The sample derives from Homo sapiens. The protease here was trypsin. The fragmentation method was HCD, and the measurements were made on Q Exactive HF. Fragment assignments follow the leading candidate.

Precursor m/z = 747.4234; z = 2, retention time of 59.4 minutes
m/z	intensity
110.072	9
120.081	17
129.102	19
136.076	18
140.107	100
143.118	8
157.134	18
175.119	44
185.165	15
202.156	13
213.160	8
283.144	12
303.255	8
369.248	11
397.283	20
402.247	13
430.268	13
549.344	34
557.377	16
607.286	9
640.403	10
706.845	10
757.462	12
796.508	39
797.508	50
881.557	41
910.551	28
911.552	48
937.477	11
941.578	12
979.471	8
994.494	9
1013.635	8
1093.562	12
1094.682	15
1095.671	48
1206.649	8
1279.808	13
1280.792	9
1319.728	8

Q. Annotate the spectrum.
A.
| m/z | ion |
|---|---|
| 175.119 | y1 |
| 549.344 | y10²⁺ |
| 557.377 | y5 |
| 941.578 | y9 |
| 757.462 | y7 |
| 1093.562 | b11 |
| 937.477 | b9 |
| 994.494 | b10 |
| 607.286 | b6-NH3 |
| 1206.649 | b12 |
| 1319.728 | b13 |

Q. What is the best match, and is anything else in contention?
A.
#1 [Gln->pyro-Glu]-QAVDRALAEGVLLR: 99%

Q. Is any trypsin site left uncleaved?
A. 1 found, after R5.

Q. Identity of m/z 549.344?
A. The ion at m/z 549.344 is y10²⁺, corresponding to the last 10 residues (RALAEGVLLR), charge 2+.

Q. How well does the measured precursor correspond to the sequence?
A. We calculate m/z 747.4254, so the error is -2.6 ppm.